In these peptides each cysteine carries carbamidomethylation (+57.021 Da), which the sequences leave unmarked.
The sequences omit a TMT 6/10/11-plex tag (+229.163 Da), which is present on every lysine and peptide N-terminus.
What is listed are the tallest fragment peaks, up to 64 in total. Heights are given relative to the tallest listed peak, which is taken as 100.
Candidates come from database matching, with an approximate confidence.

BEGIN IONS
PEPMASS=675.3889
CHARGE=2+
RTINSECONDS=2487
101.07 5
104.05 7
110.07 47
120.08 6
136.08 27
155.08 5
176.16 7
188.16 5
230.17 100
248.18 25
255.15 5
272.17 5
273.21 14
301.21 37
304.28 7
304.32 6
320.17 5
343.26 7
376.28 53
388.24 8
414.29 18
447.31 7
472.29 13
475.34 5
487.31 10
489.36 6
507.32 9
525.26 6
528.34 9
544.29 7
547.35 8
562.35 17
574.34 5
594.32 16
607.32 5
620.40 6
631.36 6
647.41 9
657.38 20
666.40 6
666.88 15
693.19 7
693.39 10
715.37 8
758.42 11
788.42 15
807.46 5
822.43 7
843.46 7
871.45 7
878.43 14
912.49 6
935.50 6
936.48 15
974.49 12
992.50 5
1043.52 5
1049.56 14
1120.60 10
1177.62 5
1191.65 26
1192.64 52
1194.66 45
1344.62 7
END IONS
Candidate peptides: {"ALNEMWK": 0.99}
Elemental formula: C56[13C]8H102N12[15N]2O15S | Calculated mass: 1348.7579 Da | Precursor error: +4.0 ppm | Bond coverage: 6 of 6
Interpreted peaks:
ion	m/z
intact tag	230.17
y1	376.28
b1	301.21
b4	657.38
b2	414.29
y2	562.35
b5	788.42
y5	936.48
precursor-NH3++	666.88
y6	1049.56
a1	273.21
b6	974.49
y3	693.39
b3	528.34
y4	822.43
immonium M	104.05

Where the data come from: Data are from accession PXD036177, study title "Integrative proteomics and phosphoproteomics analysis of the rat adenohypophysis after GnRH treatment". Sample origin: Rattus norvegicus. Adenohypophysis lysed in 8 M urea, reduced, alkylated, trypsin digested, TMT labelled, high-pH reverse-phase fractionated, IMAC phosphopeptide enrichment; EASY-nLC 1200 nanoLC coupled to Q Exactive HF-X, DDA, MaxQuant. Sample details: material: adenohypophysis; multiplexed conditions: negative control and GnRH (gonadorelin) treated. For digestion, trypsin was used. For these spectra the fragmentation method was HCD.